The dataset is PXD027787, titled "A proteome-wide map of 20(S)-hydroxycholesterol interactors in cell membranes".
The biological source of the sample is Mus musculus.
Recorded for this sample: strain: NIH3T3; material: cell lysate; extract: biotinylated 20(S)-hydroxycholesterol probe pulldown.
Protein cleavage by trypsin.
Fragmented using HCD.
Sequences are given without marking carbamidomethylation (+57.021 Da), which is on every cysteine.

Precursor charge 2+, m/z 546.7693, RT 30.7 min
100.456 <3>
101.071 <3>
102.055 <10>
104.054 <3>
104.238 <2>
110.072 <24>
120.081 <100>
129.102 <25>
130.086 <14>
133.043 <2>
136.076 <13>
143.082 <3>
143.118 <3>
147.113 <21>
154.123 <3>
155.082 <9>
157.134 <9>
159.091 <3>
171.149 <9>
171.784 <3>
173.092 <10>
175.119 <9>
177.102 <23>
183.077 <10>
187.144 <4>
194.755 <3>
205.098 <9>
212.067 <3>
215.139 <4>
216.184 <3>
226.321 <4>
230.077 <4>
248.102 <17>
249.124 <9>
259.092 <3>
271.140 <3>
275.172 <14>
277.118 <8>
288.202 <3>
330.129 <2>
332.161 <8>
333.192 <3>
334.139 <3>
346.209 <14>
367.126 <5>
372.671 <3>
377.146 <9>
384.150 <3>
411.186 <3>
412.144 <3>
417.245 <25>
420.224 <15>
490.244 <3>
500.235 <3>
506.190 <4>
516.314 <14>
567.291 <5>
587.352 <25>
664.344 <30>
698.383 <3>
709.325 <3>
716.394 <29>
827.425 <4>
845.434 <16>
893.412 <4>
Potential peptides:
#1 [Carbamyl]-GFEEAVAAGAK - 80%
Observed mass: 1091.524 Da
Matched peaks:
y1 147.11
y3 275.17
y4 346.21
y5 417.25
y6 516.31
y7 587.35
y8 716.39
y9 845.43
b2 248.10
b3 377.15
b4 506.19
y1-H2O 129.10
y1-NH3 130.09
y8-H2O 698.38
y9-H2O 827.43
int. AA 143.08
int. FE-CO 249.12
int. EE 259.09
int. AAGA 271.14
int. FE 277.12
int. EEA 330.13
Imm-E 102.06
Imm-F 120.08